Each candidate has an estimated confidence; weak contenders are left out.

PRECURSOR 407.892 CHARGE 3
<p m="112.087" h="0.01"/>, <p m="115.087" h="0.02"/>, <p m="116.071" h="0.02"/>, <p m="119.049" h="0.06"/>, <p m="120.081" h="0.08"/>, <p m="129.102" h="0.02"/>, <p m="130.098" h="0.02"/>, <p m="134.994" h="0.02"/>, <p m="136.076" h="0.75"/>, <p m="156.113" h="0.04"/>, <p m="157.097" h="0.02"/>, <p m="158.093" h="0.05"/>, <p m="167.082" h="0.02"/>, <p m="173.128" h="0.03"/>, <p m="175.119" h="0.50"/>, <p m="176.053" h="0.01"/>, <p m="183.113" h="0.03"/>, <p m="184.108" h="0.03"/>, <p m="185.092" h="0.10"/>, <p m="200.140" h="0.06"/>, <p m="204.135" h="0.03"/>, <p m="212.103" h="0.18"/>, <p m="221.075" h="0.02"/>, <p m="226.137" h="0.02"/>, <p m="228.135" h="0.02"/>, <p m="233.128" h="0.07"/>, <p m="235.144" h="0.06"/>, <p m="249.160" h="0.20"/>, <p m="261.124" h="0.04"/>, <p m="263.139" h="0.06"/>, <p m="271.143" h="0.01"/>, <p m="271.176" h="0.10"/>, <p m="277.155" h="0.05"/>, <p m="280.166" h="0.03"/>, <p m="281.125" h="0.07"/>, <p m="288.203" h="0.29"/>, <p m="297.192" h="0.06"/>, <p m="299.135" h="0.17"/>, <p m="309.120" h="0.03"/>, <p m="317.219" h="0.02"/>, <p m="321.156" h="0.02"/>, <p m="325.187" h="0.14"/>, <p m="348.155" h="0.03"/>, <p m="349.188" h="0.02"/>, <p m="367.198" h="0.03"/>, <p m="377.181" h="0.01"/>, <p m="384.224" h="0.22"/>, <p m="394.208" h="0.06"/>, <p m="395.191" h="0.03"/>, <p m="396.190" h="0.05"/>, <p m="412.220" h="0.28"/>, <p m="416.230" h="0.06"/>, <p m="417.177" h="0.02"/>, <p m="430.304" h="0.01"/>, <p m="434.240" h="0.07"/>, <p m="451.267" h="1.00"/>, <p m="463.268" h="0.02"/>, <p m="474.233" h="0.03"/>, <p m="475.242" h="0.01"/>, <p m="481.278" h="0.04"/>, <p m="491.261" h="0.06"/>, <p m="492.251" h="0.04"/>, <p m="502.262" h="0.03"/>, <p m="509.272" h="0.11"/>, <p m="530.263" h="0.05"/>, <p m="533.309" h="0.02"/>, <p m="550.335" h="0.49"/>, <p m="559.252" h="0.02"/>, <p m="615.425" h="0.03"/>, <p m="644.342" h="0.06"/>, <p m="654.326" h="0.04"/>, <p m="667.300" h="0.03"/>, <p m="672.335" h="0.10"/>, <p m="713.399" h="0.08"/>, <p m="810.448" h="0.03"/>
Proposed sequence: SPNIPYVYIR
How sure: 0.99
Not ruled out: n/a
Elemental formula: C58H88N14O15 | Share of listed intensity explained: 85% | Backbone bonds with an ion: 8 of 9 | Protein: 5-hydroxytryptamine receptor 3A (HTR3A, P46098) | Location: 131-140 | Precursor neutral mass: 1220.654 Da
Peak assignments:
imm. R-17 112.087
imm. Y 136.076
a_2 157.097
y_1-17 158.093
b_2-18 167.082
y_1 175.119
int(PN-28) 184.108
b_2 185.092
int(NI-28) 200.140
int(PN) 212.103
y_3^2 226.137
int(NI) 228.135
int(PY-28) 233.128
int(YV-28) 235.144
int(YI-28) 249.160
int(PY) 261.124
int(YV) 263.139
a_3 271.143
y_2-17 271.176
int(YI) 277.155
b_3-18 281.125
y_2 288.203
b_3 299.135
int(PNI) 325.187
a_4 384.224
b_4-18 394.208
b_4-17 395.191
b_4 412.220
y_3-17 434.240
y_3 451.267
a_5 481.278
b_5-18 491.261
b_5-17 492.251
b_5 509.272
y_4-17 533.309
y_4 550.335
a_6 644.342
b_6-18 654.326
b_6 672.335
y_5 713.399
y_6 810.448

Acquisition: This sample is of Homo sapiens origin. Digested with trypsin. Frag. method: HCD.